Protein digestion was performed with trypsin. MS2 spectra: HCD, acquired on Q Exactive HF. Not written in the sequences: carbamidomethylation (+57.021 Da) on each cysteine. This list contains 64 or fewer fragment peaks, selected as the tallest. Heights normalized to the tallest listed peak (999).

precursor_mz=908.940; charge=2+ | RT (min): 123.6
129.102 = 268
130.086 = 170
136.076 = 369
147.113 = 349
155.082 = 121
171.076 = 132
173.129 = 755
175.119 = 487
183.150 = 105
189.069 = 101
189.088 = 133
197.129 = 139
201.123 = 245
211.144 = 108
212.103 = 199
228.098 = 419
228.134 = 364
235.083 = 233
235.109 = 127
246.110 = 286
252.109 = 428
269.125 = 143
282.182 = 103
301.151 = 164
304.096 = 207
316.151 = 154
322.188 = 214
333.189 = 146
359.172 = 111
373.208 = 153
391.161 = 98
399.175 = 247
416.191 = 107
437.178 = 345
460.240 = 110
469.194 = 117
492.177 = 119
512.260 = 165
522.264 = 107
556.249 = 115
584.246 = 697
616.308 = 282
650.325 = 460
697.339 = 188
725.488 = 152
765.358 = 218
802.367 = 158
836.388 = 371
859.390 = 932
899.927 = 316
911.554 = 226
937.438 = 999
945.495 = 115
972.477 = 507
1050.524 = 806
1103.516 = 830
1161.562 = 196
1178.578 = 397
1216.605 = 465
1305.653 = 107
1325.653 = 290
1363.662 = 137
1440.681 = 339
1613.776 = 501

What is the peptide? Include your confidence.
QGGPNFLMIGGEGPESAR
Confidence: 99%

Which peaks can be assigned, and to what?
- 859.39: y(9)
- 1103.52: y(11)
- 584.25: b(6)-NH3
- 972.48: y(10)
- 1613.78: y(16)-H2O
- 175.12: y(1)
- 1216.61: y(12)
- 836.39: y(17)-NH3++
- 228.13: int IGG
- 437.18: b(5)-NH3
- 899.93: precursor-H2O++
- 616.31: y(6)
- 212.10: int GGP
- 697.34: b(7)-NH3
- 802.37: y(8)
- 333.19: y(3)
- 269.13: int GPN
- 1363.66: y(13)
- 359.17: int PNF
- 416.19: int GPNF

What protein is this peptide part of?
Peptidase S28 (pcp-3, O02252, Caenorhabditis elegans), residues 609 to 626.